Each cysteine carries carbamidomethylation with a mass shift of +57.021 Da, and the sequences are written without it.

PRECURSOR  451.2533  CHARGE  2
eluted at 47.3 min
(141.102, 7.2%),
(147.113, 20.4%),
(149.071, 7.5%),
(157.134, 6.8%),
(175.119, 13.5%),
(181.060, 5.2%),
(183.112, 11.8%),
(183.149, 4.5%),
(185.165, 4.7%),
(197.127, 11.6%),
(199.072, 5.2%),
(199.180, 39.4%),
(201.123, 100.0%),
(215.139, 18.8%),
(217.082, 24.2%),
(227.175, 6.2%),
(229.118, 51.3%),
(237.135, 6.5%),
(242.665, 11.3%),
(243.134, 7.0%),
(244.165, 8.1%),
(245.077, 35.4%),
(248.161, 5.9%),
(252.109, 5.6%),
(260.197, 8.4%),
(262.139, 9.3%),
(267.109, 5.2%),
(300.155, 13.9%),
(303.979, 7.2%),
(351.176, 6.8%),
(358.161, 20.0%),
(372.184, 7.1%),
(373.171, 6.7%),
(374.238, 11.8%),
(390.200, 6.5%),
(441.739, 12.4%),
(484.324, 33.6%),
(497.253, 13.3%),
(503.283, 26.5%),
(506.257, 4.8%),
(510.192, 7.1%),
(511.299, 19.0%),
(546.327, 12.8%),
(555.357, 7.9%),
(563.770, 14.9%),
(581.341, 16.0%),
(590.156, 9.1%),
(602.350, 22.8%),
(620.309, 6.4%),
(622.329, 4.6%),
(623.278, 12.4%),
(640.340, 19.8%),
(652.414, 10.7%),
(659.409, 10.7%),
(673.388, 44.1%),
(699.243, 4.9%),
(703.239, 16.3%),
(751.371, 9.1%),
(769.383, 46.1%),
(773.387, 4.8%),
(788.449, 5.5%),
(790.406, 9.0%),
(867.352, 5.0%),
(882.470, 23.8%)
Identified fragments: 147.113: y1; 201.123: a2; 229.118: b2; 262.139: y2; 300.155: b3; 372.184: y3-H2O; 373.171: y3-NH3; 390.200: y3; 503.283: y4; 602.350: y5; 673.388: y6
Interpretation: DLAVLQDK, probability 99%
Modifications: none | Molecular formula: C39H68N10O14 | Theoretical neutral mass: 900.4916 Da | Error: +0.4 ppm | Protein: DAB2 interacting protein (DAB2IP, A0A3Q1LQ88) | Protein positions: 1050-1057 | Observed mass: 900.492 Da
Another precursor seems to contribute: ILDEIEEHNIK, charge 3, m/z 451.57; its peaks: 227.175: b2; 260.197: y2; 374.238: y3; 511.299: y4; 640.340: y5; 769.383: y6; 882.470: y7

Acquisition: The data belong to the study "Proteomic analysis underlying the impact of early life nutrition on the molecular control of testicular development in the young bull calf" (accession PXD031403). Species: Bos taurus. Proteins were subjected to digestion with trypsin. Note that the data were acquired on Q Exactive with HCD fragmentation.